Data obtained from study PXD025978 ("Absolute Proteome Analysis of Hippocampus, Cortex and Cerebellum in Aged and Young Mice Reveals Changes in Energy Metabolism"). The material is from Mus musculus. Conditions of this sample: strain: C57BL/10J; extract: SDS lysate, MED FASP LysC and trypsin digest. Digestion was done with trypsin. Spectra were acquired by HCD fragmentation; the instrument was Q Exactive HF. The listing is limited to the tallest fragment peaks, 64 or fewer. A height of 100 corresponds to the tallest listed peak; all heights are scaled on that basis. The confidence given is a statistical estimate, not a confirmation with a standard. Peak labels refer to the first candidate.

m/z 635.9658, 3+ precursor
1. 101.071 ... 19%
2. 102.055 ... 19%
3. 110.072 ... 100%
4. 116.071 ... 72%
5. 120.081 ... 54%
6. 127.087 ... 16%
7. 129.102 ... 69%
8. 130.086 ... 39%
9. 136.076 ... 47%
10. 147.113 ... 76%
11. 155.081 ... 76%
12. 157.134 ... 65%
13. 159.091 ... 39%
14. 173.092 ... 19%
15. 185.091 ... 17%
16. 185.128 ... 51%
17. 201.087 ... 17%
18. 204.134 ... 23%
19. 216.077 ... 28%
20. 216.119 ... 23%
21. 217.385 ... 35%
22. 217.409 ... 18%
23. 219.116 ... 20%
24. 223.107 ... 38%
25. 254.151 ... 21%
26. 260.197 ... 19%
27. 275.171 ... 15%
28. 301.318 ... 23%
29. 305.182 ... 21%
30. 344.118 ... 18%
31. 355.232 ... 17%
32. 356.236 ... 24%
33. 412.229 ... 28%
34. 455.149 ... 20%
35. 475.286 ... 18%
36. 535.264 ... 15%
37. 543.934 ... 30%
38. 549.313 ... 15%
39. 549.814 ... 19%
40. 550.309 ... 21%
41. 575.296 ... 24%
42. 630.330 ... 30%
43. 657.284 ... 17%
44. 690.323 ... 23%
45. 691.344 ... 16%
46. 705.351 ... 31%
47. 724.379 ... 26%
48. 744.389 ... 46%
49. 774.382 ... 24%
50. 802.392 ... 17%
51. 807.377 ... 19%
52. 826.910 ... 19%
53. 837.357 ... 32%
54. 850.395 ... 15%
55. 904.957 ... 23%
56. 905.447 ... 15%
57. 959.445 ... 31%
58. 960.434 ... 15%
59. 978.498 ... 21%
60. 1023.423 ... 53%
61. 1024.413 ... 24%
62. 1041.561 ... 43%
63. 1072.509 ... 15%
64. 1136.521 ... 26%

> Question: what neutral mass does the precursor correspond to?
1904.876 Da, the result of (m/z minus 1.00728) times 3.

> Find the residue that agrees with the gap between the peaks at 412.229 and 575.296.
The residue matching the gap of 163.067 is tyrosine (Y), residue mass 163.063.

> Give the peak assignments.
110.072  H immonium
147.113  y1
129.102  y1-H2O
157.134  a2
1023.423  y7
185.128  b2
136.076  Y immonium
130.086  y1-NH3
159.091  W immonium
837.357  y6
412.229  y3
1136.521  y8
575.296  y4
690.323  y5
101.071  Q immonium
102.055  E immonium
344.118  internal NND
657.284  b6
275.171  y2

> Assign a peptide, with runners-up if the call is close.
IAENNDLLWM[+15.9949]DYHQK (99%)

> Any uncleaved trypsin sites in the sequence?
No missed sites.